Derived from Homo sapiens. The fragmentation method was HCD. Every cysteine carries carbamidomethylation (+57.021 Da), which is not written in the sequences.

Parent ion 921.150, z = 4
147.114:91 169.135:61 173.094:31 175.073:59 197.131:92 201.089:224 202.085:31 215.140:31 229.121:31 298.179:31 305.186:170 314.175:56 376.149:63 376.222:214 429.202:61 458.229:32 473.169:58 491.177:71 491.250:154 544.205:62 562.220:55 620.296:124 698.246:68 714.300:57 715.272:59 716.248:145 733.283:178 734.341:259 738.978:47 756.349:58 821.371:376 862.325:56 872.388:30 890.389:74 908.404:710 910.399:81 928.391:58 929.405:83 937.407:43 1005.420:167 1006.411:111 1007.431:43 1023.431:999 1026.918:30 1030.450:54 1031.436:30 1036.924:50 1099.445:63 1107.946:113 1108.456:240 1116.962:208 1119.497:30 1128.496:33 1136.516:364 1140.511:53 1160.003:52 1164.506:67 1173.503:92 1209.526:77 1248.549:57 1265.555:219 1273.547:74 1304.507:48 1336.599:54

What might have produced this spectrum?
1. SSNSDAGNPVTMQESHTESESGLAELDSSNEDAGTK - almost certain

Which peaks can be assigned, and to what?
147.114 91 y1
169.135 61 internal-PV-CO
173.094 31 internal-AE-CO
175.073 59 b2
197.131 92 internal-PV
201.089 224 internal-AE
202.085 31 internal-SN
215.140 31 ?
229.121 31 internal-LD
298.179 31 internal-PVT
305.186 170 y3
314.175 56 internal-LAE
376.149 63 b4
376.222 214 y4
429.202 61 internal-AELD
458.229 32 ?
473.169 58 b5-H2O
491.177 71 b5
491.250 154 y5
544.205 62 b6-H2O
562.220 55 b6
620.296 124 y6
698.246 68 ?
714.300 57 ?
715.272 59 b8-H2O
716.248 145 b8-NH3
733.283 178 b8
734.341 259 y7
738.978 47 ?
756.349 58 ?
821.371 376 y8
862.325 56 ?
872.388 30 ?
890.389 74 y9-H2O
908.404 710 y9
910.399 81 ?
928.391 58 b18-NH3²⁺
929.405 83 b10
937.407 43 ?
1005.420 167 y10-H2O
1006.411 111 y10-NH3
1007.431 43 ?
1023.431 999 y10
1026.918 30 ?
1030.450 54 b11
1031.436 30 ?
1036.924 50 ?
1099.445 63 ?
1107.946 113 b22-H2O²⁺
1108.456 240 b22-NH3²⁺
1116.962 208 b22²⁺
1119.497 30 y11-NH3
1128.496 33 ?
1136.516 364 y11
1140.511 53 ?
1160.003 52 ?
1164.506 67 b23-H2O²⁺
1173.503 92 b23²⁺
1209.526 77 ?
1248.549 57 ?
1265.555 219 y12
1273.547 74 b25²⁺
1304.507 48 ?
1336.599 54 y13

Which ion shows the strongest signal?
The peak at m/z 1023.431 is y10: the last 10 residues (DSSNEDAGTK), charge 1+.

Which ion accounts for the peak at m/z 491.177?
m/z 491.177, ion b5, the first 5 residues (SSNSD), charge 1+.

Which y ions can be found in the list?
y1, y3, y4, y5, y6, y7, y8, y9, y10, y11, y12 and y13.